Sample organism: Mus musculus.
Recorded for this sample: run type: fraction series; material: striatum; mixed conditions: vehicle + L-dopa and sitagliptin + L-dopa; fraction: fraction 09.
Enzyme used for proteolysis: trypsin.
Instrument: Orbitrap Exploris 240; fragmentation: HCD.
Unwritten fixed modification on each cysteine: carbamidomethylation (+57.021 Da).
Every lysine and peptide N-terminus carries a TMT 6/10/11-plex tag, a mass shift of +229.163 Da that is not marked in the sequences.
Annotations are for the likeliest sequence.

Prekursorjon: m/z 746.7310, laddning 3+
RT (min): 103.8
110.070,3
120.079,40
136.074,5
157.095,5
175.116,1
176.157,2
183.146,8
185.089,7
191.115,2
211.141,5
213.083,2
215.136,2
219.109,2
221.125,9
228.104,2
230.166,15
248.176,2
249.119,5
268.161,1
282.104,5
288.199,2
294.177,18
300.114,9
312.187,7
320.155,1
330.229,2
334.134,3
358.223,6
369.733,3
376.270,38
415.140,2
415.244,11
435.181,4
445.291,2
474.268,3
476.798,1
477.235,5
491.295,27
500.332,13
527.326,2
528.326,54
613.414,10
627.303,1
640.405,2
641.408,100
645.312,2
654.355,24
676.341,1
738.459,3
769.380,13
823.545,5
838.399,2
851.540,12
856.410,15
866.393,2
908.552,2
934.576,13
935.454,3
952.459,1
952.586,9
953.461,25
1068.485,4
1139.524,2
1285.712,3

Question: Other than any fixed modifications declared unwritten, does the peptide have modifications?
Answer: Yes. Modification entry: deamidation on N15.

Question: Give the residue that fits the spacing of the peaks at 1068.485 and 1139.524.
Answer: With a residue mass of 71.037, alanine (A) matches the gap of 71.039.

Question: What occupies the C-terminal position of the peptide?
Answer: It is lysine (K).

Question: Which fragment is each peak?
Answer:
ion	m/z
y1	376.270
y2	491.295
y3	654.355
y4	769.380
y5	856.410
y6	953.461
y6^2	477.235
y7	1068.485
y8	1139.524
b1	358.223
b2	415.244
b3	528.326
b4	641.408
b5	738.459
b6	851.540
b7	952.586
b10	1285.712
y2-17	474.268
y5-18	838.399
y6-18	935.454
b7-18	934.576
a1	330.229
a3	500.332
a4	613.414
a6	823.545
internal PS-28	157.095
internal LP-28	183.146
internal PS	185.089
internal FA-28	191.115
internal LP	211.141
internal DP	213.083
internal LT	215.136
internal FA	219.109
internal TF-28	221.125
internal TF	249.119
internal DPS-18	282.104
internal PLT-18	294.177
internal DPS	300.114
internal PLT	312.187
internal TFA	320.155
internal FAD	334.134
internal DPSD	415.140
internal TFAD	435.181
internal PLTFAD	645.312
imm F	120.079
imm Y	136.074
tag ion	230.166

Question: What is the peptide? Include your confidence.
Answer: QGLLPLTFADPSDYN[Deamidated]K
Est. probability: 0.99

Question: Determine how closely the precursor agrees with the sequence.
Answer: Expected m/z 746.7401; deviation -12.2 ppm.

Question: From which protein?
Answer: Aconitate hydratase, mitochondrial (Aco2, Q99KI0), residues 702 to 717.

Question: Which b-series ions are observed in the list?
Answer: b1, b2, b3, b4, b5, b6, b7 and b10.

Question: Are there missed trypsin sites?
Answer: None present.